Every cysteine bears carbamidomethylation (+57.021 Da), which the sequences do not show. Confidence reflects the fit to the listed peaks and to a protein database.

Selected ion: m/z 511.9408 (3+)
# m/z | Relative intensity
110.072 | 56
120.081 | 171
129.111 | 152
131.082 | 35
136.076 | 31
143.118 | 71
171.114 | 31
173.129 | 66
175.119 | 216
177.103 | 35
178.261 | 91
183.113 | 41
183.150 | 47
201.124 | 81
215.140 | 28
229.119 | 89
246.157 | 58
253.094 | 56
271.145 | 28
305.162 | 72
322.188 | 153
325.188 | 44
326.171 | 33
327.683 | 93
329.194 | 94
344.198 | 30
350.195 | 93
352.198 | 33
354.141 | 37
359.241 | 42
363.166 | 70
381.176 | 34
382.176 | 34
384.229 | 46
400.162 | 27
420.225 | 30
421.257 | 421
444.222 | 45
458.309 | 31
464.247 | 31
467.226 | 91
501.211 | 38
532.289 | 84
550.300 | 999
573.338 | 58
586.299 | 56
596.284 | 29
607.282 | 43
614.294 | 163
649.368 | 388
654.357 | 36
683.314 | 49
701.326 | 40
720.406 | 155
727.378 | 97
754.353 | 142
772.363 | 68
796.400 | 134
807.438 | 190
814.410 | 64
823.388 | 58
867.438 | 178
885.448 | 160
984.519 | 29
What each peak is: 175.119 y1, 322.188 y2, 421.257 y3, 550.300 y4, 649.368 y5, 325.188 y5 2+, 720.406 y6, 807.438 y7, 215.140 b2, 352.198 b3, 467.226 b4, 614.294 b5, 727.378 b6, 814.410 b7, 885.448 b8, 984.519 b9, 305.162 y2-NH3, 532.289 y4-H2O, 596.284 b5-H2O, 796.400 b7-H2O, 867.438 b8-H2O, 586.299 a5, 143.118 internal-AV-CO, 171.114 internal-AV, 173.129 internal-LS-CO, 183.113 internal-LS-H2O, 201.124 internal-LS, 229.119 internal-VE, 253.094 internal-HD, 354.141 internal-THD, 400.162 internal-HDF, 501.211 internal-THDF, 110.072 imm. H, 120.081 imm. F
Rank 1: LTHDFLSAVEVFR
Confidence: 0.99
Next best: none found
Monoisotopic mass: 1532.7987 Da | Mass error: +1.2 ppm | Share of listed intensity explained: 73% | Protein match: Probable glutamine synthetase protein (RHE_CH01315, Q2KAL6) | Protein's organism: Rhizobium etli | Precursor neutral mass: 1532.801 Da

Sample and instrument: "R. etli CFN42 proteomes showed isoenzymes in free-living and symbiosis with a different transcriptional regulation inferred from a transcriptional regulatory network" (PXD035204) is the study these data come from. This one is from Rhizobium etli CFN 42. The sample: strain: CFN42; material: free-living cells; setting: free-living culture; time: 6 h growth; medium: minimal medium with ammonium chloride and succinate. The digestion used trypsin. The measurements used LTQ as the mass spectrometer and HCD for fragmentation.